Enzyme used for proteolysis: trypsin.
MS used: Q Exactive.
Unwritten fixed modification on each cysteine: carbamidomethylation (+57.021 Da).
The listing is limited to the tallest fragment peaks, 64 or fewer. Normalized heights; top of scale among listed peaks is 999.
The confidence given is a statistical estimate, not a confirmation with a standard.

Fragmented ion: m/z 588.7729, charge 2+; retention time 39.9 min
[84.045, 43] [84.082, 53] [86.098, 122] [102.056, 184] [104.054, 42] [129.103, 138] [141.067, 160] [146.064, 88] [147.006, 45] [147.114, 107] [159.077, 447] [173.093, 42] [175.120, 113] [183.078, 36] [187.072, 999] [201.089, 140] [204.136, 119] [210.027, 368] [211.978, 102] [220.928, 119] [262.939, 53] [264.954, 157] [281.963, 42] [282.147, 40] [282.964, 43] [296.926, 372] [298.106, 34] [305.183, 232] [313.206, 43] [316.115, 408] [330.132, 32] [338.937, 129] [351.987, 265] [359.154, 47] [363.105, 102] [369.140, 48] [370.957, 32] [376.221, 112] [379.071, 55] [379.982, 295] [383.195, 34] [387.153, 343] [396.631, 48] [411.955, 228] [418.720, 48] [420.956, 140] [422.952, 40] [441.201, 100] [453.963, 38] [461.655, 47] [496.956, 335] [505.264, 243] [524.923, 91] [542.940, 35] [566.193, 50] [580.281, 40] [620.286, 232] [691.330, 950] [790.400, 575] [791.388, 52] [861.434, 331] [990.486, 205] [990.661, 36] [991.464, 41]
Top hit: GEEAVADEATGK (0.99)
Elemental formula: C47H77N13O22
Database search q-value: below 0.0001
Observed mass: 1175.531 Da
Order not shown by the fragments: G1-E2
Fragment ions: y1 = 147.114, y2 = 204.136, y3 = 305.183, y4 = 376.221, y5 = 505.264, y6 = 620.286, y7 = 691.330, y8 = 790.400, y9 = 861.434, y10 = 990.486, b2 = 187.072, b3 = 316.115, b4 = 387.153, y1-H2O = 129.103, b3-H2O = 298.106, b4-H2O = 369.140, a2 = 159.077, int AT = 173.093, int EA-H2O = 183.078, int EA = 201.089, int EEA = 330.132, imm. E-H2O = 84.045, imm. K-NH3 = 84.082, imm. E = 102.056